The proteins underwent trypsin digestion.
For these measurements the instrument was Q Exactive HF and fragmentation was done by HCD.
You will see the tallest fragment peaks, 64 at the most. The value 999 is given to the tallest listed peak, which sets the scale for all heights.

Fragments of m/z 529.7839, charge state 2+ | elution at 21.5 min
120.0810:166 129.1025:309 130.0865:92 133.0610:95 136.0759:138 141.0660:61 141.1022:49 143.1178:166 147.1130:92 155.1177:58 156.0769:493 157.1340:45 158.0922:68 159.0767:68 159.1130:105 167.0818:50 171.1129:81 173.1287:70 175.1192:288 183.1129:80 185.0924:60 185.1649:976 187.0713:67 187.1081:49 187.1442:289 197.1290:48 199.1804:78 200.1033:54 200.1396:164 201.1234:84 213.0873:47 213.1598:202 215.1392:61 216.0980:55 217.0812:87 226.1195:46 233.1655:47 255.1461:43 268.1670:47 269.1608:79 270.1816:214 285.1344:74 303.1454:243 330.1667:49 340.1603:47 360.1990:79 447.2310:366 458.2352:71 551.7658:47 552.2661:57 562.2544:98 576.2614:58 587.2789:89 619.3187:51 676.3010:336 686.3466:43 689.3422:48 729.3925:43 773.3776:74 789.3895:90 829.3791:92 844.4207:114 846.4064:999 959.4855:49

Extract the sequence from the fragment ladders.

The precursor m/z of 529.7839 at charge 2+ translates to a neutral mass of 1057.553 Da.

y ladder from the C-terminus, baseline water + proton = 19.018:
y1 175.1192: +156.1014 = R
y? 360.1990: +185.0798 = a gap, perhaps A + N, or G + Q
y? 447.2310: +87.0320 = S
y? 562.2544: +115.0234 = D
y? 676.3010: +114.0466 = N
y? 789.3895: +113.0885 = L/I
y? 846.4064: +57.0169 = G
y? 959.4855: +113.0791 = L/I
Remaining mass between the last y ion and MH+: 99.08 = V

Reading the b ions from the N-terminus, with a proton (1.007) as the start:
b2 213.1598: +212.1525 = a gap, perhaps L/I + V
b3 270.1816: +57.0218 = G

Combined: VLGLNDS<gap 185.0798>R. These steps give only the mass of each gap. Any L could be I.

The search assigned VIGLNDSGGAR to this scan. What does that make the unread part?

The gap of 185.0798 is GGA, calculated 185.080.
The peptide's calculated mass is 1057.552 Da.

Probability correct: 0.99
Explained peaks: 143.1178 IG-CO internal; 158.0922 y1-NH3; 171.1129 IG internal; 175.1192 y1; 185.1649 a2; 213.1598 b2; 270.1816 b3; 360.1990 y4; 447.2310 y5; 562.2544 y6; 676.3010 y7; 789.3895 y8; 829.3791 y9-NH3; 846.4064 y9; 959.4855 y10